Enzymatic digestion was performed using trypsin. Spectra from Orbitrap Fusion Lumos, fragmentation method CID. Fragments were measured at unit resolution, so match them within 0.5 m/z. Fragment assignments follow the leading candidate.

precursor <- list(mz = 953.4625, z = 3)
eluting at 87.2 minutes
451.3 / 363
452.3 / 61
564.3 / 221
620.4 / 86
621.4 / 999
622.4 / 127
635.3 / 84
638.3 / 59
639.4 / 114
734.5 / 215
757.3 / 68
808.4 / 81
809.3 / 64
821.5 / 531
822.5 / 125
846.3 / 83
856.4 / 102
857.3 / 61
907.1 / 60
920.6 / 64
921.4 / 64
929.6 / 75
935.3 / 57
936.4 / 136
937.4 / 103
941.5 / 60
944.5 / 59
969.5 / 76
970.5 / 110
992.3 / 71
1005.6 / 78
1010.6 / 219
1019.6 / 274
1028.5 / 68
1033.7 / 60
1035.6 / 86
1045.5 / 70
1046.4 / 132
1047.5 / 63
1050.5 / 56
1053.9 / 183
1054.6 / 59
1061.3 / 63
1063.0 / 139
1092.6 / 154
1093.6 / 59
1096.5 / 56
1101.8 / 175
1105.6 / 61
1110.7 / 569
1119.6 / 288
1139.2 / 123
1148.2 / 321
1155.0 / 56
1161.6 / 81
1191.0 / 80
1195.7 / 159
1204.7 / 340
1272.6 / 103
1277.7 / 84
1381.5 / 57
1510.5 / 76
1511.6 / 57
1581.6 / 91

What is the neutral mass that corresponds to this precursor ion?
Taking the proton mass 1.00728 off the m/z and then multiplying by 3 gives 2857.366 Da.

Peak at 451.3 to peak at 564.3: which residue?
Delta = 113.0; match: leucine or isoleucine (L/I) (residue mass 113.1).

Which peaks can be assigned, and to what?
621.4 y3, 1110.7 b21-H2O++, 821.5 y5, 451.3 y1, 1204.7 b23++, 1148.2 b22++, 1119.6 b21++, 1019.6 b19++, 564.3 y2, 734.5 y4, 1053.9 b20-H2O++, 1092.6 y8, 1063.0 b20++, 1046.4 b9, 622.4 y3 isotope, 822.5 y5 isotope, 1139.2 b22-H2O++, 639.4 y10++, 1581.6 b14, 1035.6 y7, 1277.7 y10, 846.3 b7, 1161.6 b10, 1510.5 b13, 1028.5 b9-H2O, 920.6 y6, 1047.5 b9 isotope, 452.3 y1 isotope, 907.1 y15++, 1093.6 y8 isotope, 1511.6 b13 isotope, 1381.5 b12

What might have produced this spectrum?
1) AHEPTYFTVDC[+45.9877]AEAGQGDVSIGIK[+304.2071] (prob. 99%)

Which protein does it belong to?
Filamin-A (FLNA, P21333), residues 786 to 809.

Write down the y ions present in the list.
y1, y2, y3, y4, y5, y6, y7, y8, y10 and y15.